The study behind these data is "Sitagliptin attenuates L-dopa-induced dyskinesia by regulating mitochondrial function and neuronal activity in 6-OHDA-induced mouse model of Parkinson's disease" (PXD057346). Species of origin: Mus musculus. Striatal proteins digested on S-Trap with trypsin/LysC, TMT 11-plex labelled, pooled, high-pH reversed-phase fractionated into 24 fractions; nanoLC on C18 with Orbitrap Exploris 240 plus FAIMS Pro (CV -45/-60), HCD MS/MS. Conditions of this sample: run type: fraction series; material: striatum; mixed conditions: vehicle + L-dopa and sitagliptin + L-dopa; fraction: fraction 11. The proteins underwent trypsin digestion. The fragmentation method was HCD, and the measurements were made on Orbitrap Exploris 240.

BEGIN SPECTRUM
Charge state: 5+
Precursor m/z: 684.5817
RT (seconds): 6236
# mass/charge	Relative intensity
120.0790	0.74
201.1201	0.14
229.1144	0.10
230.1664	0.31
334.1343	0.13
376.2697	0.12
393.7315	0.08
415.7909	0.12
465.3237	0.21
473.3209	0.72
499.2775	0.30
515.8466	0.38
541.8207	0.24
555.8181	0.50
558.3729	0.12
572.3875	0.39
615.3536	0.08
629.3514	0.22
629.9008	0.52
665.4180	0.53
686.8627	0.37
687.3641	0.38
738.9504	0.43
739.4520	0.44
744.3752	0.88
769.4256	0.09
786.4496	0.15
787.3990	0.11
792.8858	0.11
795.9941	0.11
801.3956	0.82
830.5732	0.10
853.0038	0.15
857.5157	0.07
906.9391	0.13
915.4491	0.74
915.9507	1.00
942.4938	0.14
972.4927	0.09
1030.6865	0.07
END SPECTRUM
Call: (+229.16)-GRTLEPNLFDDNIDIFADLTVK(+229.16)PK(+229.16)
How sure: 99%
Close rivals: n/a
Chemical formula: C147[13C]12H255N34[15N]3O45
Theoretical neutral mass: 3417.9116 Da
Matched intensity: 93%
Bond coverage: 18 of 23
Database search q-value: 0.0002
Protein match: WASH complex subunit 2 (Washc2, Q6PGL7)
Position in protein: 1248-1271
Protein's organism: Mus musculus
Interpreted peaks:
120.0790  immonium F
201.1201  internal-TV
229.1144  internal-ID
230.1664  intact tag
334.1343  internal-FAD
376.2697  y1
393.7315  b5^2
415.7909  y3^2
465.3237  y4^2
473.3209  y2
499.2775  b7^2
515.8466  y5^2
555.8181  b8^2
558.3729  internal-TVK(+229.16)
572.3875  y6^2
629.3514  b9^2
629.9008  y7^2
665.4180  y8^2
686.8627  b10^2
687.3641  b10^2 M+1
738.9504  y9^2
739.4520  y9^2 M+1
744.3752  b11^2
769.4256  b5-NH3
786.4496  b5
792.8858  b12-NH3^2
801.3956  b12^2
830.5732  y3
853.0038  y11^2
906.9391  b14-NH3^2
915.4491  b14^2
915.9507  b14^2 M+1
1030.6865  y5